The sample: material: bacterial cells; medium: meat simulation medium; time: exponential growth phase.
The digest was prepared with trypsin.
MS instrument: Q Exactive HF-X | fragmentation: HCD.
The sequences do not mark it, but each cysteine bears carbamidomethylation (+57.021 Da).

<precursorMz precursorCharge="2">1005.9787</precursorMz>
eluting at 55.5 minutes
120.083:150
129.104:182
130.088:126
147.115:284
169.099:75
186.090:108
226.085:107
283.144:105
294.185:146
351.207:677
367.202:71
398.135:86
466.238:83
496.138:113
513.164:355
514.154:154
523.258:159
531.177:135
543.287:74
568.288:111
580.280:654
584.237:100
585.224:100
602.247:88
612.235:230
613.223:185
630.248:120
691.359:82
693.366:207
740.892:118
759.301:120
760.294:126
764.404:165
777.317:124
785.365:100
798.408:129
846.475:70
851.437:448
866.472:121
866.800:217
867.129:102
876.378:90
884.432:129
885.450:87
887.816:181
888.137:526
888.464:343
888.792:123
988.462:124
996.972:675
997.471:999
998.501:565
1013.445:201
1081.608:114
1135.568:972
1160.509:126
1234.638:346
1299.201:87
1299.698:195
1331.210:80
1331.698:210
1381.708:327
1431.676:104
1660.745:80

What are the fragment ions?
y1 = 147.12, y2 = 294.19, y3 = 351.21, y4 = 466.24, y5 = 523.26, y6 = 580.28, y7 = 693.37, y8 = 764.40, y9 = 851.44, y10 = 998.50, y11 = 1135.57, y11++ = 568.29, y12 = 1234.64, y13 = 1381.71, y13++ = 691.36, y14++ = 740.89, y15++ = 798.41, y17++ = 884.43, b5 = 531.18, b6 = 630.25, b7 = 777.32, b8 = 876.38, b9 = 1013.45, b10 = 1160.51, b13 = 1431.68, b16 = 1660.75, y1-H2O = 129.10, y1-NH3 = 130.09, b2-H2O = 226.09, b4-H2O = 398.14, b5-H2O = 513.16, b6-H2O = 612.24, b6-NH3 = 613.22, b7-H2O = 759.30, b7-NH3 = 760.29, a6 = 602.25, parent-H2O++ = 996.97, parent-NH3++ = 997.47, imm. F = 120.08

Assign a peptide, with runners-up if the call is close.
ENGDDVFVHFSAIGGDGFK
Chance of being right: 99%

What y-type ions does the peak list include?
y1, y2, y3, y4, y5, y6, y7, y8, y9, y10, y11, y12, y13, y14, y15 and y17.

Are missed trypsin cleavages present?
None.